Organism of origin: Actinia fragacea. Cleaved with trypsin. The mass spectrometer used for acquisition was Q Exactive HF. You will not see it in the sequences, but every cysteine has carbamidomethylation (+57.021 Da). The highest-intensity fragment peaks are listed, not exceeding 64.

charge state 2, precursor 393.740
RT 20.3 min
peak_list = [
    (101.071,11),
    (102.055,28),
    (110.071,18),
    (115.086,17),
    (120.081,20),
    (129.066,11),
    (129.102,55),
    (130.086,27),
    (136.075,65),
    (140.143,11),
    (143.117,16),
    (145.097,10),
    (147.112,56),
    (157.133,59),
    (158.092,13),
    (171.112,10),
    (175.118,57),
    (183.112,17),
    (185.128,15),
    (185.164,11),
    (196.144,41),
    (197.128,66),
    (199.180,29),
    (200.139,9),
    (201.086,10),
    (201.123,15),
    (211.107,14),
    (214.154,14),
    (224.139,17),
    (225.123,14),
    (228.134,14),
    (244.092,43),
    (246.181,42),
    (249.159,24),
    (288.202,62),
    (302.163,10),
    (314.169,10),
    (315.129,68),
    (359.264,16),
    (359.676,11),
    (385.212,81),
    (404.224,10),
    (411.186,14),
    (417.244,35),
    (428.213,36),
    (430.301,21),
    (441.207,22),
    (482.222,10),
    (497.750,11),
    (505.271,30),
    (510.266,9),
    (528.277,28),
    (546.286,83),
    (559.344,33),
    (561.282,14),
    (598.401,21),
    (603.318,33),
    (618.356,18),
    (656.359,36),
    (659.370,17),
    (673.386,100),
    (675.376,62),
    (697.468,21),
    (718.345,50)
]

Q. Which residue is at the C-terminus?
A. K = lysine.

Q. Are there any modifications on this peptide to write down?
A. The answer is no.

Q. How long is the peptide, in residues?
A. Residues: 7.

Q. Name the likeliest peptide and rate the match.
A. INEAIVK (0.95)

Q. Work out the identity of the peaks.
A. 147.112 = y1, 246.181 = y2, 359.264 = y3, 430.301 = y4, 559.344 = y5, 673.386 = y6, 228.134 = b2, 428.213 = b4, 129.102 = y1-H2O, 130.086 = y1-NH3, 656.359 = y6-NH3, 211.107 = b2-NH3, 411.186 = b4-NH3, 200.139 = a2, 314.169 = internal-EAI, 315.129 = internal-NEA, 102.055 = immonium E

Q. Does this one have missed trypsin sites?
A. No, none.